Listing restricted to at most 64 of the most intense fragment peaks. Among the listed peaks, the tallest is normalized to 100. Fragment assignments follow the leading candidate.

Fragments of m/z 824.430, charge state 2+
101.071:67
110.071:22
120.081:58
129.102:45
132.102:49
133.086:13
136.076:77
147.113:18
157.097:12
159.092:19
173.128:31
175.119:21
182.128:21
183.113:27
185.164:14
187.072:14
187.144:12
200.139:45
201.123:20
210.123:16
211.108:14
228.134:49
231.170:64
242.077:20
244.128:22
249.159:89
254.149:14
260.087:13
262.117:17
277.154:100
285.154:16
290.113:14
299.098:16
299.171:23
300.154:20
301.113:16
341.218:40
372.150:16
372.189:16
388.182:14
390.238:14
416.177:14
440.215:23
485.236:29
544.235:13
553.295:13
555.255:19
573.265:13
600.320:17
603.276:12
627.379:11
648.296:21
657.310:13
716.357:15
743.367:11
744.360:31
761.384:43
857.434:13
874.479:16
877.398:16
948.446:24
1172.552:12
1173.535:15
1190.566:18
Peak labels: y1 at 132.102, y2 at 231.170, b2 at 277.154, b3 at 390.238, b7 at 761.384, b12 at 1190.566, y3-H2O at 341.218, b7-H2O at 743.367, b7-NH3 at 744.360, b8-NH3 at 857.434, b12-H2O at 1172.552, b12-NH3 at 1173.535, a2 at 249.159, int(GDS-H2O) at 242.077, int(SGV) at 244.128, int(GDS) at 260.087, int(GVQ) at 285.154, int(NAL) at 299.171, int(IGE) at 300.154, int(GEN) at 301.113, int(GENA) at 372.150, int(SGVQ) at 372.189, immonium Q at 101.071, immonium Y at 136.076
Call: LYIGENALGDSGVQVL
Probability correct: 0.90
Next best: nothing close
Mods: none
Molecular formula: C73H118N18O25
Theoretical neutral mass: 1646.8516 Da
Cleavage: one end was not made by the enzyme
Residues the ladder does not order: L1-Y2, G4-A7, L8-G12, V13-Q14

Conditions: The specimen is from Mus musculus. Digestion was done with trypsin. Acquisition details: instrument Q Exactive HF, fragmentation HCD.